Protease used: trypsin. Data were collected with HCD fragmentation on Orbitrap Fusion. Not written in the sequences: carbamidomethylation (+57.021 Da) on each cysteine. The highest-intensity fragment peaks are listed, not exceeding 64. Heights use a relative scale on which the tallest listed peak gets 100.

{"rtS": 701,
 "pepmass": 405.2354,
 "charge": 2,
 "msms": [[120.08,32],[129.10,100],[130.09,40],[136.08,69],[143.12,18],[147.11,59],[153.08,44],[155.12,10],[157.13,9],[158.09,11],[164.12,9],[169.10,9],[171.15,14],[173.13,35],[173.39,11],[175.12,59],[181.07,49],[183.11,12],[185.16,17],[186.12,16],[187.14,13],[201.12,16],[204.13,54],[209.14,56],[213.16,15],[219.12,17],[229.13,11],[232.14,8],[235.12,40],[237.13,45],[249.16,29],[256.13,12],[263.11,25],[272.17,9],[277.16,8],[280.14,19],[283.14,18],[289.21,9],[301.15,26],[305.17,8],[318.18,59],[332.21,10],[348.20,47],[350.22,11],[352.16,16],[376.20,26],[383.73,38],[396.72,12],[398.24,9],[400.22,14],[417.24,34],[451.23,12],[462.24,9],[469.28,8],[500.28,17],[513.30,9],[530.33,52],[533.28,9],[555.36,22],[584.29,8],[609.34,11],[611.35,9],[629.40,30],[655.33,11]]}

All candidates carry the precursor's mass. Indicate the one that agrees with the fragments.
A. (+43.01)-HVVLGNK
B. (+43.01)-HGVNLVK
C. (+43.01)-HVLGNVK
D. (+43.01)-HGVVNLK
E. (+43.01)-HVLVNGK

Answer E: (+43.01)-HVLVNGK.

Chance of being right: 90%
Ion assignments: y1-H2O 129.10, y1-NH3 130.09, y1 147.11, a1 153.08, b1 181.07, y2-H2O 186.12, y2 204.13, b2 280.14, y3-NH3 301.15, y3 318.18, parent-NH3²⁺ 396.72, y4-NH3 400.22, y4 417.24, y5-NH3 513.30, y5 530.33, y6 629.40